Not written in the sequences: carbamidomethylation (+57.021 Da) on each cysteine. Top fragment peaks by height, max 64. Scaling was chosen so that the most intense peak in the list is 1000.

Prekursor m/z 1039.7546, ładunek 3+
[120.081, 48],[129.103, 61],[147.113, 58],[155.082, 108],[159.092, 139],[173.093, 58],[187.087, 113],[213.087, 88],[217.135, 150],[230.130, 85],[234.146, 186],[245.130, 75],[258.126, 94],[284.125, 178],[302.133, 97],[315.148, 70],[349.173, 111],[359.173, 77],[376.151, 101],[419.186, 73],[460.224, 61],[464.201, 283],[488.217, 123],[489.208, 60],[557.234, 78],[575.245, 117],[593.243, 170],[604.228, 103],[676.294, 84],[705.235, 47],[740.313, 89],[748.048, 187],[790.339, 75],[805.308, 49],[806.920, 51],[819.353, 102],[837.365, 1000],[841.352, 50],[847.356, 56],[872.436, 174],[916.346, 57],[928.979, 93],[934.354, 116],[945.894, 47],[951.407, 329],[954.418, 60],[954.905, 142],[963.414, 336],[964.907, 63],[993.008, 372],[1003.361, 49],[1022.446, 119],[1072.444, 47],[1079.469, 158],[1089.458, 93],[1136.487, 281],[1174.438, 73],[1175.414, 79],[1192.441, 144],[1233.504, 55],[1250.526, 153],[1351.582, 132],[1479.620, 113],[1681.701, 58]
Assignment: ATEWSDDESGNPFGGSETNGGANPFEDDSK - 0.99
Modifications: none; Formula: C129H181N35O56; Calculated mass: 3116.2391 Da; Precursor error: +0.9 ppm; Intensity explained: 73%; Cleavages seen: 21 of 29; Source protein: Protein kinase C and casein kinase substrate in neurons protein 1 (PACSIN1, Q9BY11); Organism: Homo sapiens; Precursor neutral mass: 3116.242 Da; Order not shown by the fragments: A1-T2, S9-N11, P12-F13, G14-E17
Peaks accounted for:
  120.081 Imm-F
  129.103 y1-H2O
  147.113 y1
  155.082 b2-H2O
  159.092 Imm-W
  173.093 b2
  217.135 int. PF-CO
  234.146 y2
  245.130 int. PF
  284.125 b3-H2O
  302.133 b3
  349.173 y3
  359.173 int. NPF
  419.186 y7^2
  460.224 a4
  464.201 y4
  488.217 b4
  557.234 b5-H2O
  575.245 b5
  593.243 y5
  604.228 int. PFEDD
  676.294 y13^2
  740.313 y6
  805.308 b7
  819.353 y7-H2O
  837.365 y7
  841.352 y17^2
  934.354 b8
  951.407 y8
  954.905 y19-NH3^2
  963.414 y19^2
  1003.361 b9-H2O
  1022.446 y9
  1079.469 y10
  1136.487 y11
  1174.438 b11-H2O
  1175.414 b11-NH3
  1192.441 b11
  1233.504 y12-NH3
  1250.526 y12
  1351.582 y13
  1681.701 y17

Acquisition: Sample source (organism): Homo sapiens. These are HCD spectra.